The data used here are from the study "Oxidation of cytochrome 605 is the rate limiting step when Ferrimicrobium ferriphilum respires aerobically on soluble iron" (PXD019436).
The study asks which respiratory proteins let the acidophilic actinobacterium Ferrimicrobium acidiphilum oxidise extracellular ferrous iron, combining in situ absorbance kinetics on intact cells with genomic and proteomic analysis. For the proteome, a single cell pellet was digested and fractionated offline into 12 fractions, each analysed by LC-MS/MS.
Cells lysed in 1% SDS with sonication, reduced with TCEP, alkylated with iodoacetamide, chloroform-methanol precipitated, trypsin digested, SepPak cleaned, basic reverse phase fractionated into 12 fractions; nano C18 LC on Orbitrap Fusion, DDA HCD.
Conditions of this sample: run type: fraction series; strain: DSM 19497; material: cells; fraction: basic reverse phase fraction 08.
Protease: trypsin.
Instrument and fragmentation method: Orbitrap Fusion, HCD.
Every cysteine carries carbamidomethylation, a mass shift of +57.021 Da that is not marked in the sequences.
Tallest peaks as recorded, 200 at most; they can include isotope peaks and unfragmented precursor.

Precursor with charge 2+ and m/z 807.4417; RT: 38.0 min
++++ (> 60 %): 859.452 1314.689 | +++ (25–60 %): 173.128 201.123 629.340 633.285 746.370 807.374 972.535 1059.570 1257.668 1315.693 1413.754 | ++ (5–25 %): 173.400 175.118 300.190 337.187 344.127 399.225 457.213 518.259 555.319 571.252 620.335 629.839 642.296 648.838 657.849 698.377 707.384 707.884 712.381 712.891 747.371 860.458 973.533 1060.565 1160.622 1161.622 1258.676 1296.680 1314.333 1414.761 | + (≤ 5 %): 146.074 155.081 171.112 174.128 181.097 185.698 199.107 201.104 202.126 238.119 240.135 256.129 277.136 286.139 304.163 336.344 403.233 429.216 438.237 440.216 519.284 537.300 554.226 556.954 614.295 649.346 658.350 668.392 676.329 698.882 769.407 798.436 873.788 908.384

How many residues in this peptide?
The peptide is 15 residues long.

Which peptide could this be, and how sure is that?
TVVGPTSLILDDVER - confident, 99%

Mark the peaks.
int. GP at 155.08, int. PT-CO at 171.11, a2 at 173.13, y1 at 175.12, int. PT-H2O at 181.10, int. PT at 199.11, b2 at 201.12, b2 13C at 202.13, int. GPT-H2O at 238.12, int. GPT at 256.13, int. PTS at 286.14, b3 at 300.19, y2 at 304.16, int. PTSL at 399.23, y3 at 403.23, y4 at 518.26, b6-H2O at 537.30, b6 at 555.32, y11-H2O++ at 620.34, y11++ at 629.34, y11++ 13C at 629.84, y5 at 633.29, y12-H2O++ at 648.84, y12++ at 657.85, y12++ 13C at 658.35, y13-H2O++ at 698.38, y13-H2O++ 13C at 698.88, y13++ at 707.38, y13++ 13C at 707.88, y6 at 746.37, y6 13C at 747.37, precursor-H2O++ at 798.44, y7 at 859.45, y7 13C at 860.46, y8 at 972.54, y8 13C at 973.53, y9 at 1059.57, y9 13C at 1060.57, y10 at 1160.62, y10 13C at 1161.62, y11 at 1257.67, y11 13C at 1258.68, y12-H2O at 1296.68, y12 at 1314.69, y12 13C at 1315.69, y13 at 1413.75, y13 13C at 1414.76